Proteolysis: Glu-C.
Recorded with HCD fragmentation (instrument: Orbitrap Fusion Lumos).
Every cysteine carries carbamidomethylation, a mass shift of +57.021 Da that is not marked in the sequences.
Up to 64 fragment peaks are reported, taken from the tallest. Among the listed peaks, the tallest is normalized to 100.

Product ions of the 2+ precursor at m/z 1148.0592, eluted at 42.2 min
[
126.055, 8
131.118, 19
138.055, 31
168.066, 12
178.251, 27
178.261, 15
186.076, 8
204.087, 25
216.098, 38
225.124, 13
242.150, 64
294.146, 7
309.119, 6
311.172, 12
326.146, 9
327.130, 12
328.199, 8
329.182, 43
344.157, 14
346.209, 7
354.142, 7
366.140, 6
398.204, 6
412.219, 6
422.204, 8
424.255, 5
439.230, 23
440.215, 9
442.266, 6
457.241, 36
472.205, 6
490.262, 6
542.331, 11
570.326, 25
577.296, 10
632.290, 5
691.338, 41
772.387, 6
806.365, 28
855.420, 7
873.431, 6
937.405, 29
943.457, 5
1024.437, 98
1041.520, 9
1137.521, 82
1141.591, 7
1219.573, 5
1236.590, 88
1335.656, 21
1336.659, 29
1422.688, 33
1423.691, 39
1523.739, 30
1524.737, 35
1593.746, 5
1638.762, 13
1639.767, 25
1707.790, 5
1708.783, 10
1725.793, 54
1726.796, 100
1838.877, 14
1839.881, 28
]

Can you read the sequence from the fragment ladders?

Taking the precursor at m/z 1148.0592 with its charge of 2+, we get a neutral mass of 2294.104 Da.

Series: y; read from: C-terminus; start: water plus a proton (19.018):
y? 490.262: +471.244 = residues not identified by this step
y? 577.296: +87.034 = S
y? 691.338: +114.042 = N
y? 806.365: +115.027 = D
y? 937.405: +131.040 = M
y? 1024.437: +87.032 = S
y? 1137.521: +113.084 = L/I
y? 1236.590: +99.069 = V
y? 1335.656: +99.066 = V
y? 1422.688: +87.032 = S
y? 1523.739: +101.051 = T
y? 1638.762: +115.023 = D
y? 1725.793: +87.031 = S
y? 1838.877: +113.084 = L/I
Remainder from the last y ion to MH+: 456.23 = residues not identified by this step

Take a proton (1.007) as the start and read the b series from the N-terminus:
b2 242.150: +241.143 = perhaps L/I + Q (order unknown)
b3 329.182: +87.032 = S
b4 457.241: +128.059 = Q
b5 570.326: +113.085 = L/I
b7 772.387: +202.061 = perhaps A + M, or D + S (order unknown)
b8 873.431: +101.044 = T

That gives [241.143]SQLSDTSVVLSMDNS[471.244]; these steps do not settle the rest. Mass does not tell L from I, so L stands for either.

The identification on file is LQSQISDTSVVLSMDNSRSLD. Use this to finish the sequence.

The gap of 241.143 is LQ, calculated 241.143.
The gap of 471.244 is RSLD, calculated 471.244.
The peptide's calculated mass is 2294.106 Da.

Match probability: 99%
What each peak is: 490.262 is y4, 577.296 is y5, 691.338 is y6, 806.365 is y7, 937.405 is y8, 1024.437 is y9, 1137.521 is y10, 1236.590 is y11, 1335.656 is y12, 1422.688 is y13, 1523.739 is y14, 1638.762 is y15, 1725.793 is y16, 1838.877 is y17, 242.150 is b2, 329.182 is b3, 457.241 is b4, 570.326 is b5, 772.387 is b7, 873.431 is b8, 1219.573 is y11-NH3, 1707.790 is y16-H2O, 1708.783 is y16-NH3, 225.124 is b2-NH3, 311.172 is b3-H2O, 439.230 is b4-H2O, 440.215 is b4-NH3, 855.420 is b8-H2O, 1041.520 is b10-H2O, 542.331 is a5, 216.098 is QS internal, 326.146 is QSQ-H2O internal, 344.157 is QSQ internal, 1336.659 is y12 13C, 1423.691 is y13 13C, 1524.737 is y14 13C, 1639.767 is y15 13C, 1726.796 is y16 13C, 1839.881 is y17 13C